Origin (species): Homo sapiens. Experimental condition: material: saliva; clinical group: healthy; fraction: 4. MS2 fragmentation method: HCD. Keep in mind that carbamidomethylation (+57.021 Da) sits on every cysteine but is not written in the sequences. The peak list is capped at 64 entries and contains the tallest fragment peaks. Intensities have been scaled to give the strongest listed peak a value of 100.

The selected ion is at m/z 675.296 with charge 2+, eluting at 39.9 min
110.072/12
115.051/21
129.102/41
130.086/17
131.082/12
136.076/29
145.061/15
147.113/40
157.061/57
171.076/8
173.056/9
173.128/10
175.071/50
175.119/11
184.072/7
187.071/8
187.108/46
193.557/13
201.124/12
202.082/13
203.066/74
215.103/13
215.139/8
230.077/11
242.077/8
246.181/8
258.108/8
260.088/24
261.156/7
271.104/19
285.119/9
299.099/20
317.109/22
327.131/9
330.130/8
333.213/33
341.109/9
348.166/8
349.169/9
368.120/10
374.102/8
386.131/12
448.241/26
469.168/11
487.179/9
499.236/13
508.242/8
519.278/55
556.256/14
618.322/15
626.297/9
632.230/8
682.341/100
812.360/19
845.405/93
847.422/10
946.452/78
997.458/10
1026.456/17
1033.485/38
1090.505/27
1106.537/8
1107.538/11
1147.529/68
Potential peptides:
* SN[Deamidated]GGSTYYADSVK (99%)
Elemental formula: C57H84N14O24 | Theoretical neutral mass: 1348.5783 Da | Observed mass: 1348.577 Da
Labelled peaks:
m/z 147.113: y1
m/z 246.181: y2
m/z 333.213: y3
m/z 448.241: y4
m/z 519.278: y5
m/z 682.341: y6
m/z 845.405: y7
m/z 946.452: y8
m/z 1033.485: y9
m/z 1090.505: y10
m/z 1147.529: y11
m/z 203.066: b2
m/z 260.088: b3
m/z 317.109: b4
m/z 129.102: y1-H2O
m/z 130.086: y1-NH3
m/z 508.242: y9-H2O^2+
m/z 242.077: b3-H2O
m/z 299.099: b4-H2O
m/z 386.131: b5-H2O
m/z 487.179: b6-H2O
m/z 175.071: a2
m/z 115.051: internal GG
m/z 145.061: internal GS
m/z 173.056: internal N[Deamidated]G
m/z 184.072: internal GGS-H2O
m/z 187.071: internal AD
m/z 187.108: internal SV
m/z 202.082: internal GGS
m/z 230.077: internal N[Deamidated]GG
m/z 136.076: Y immonium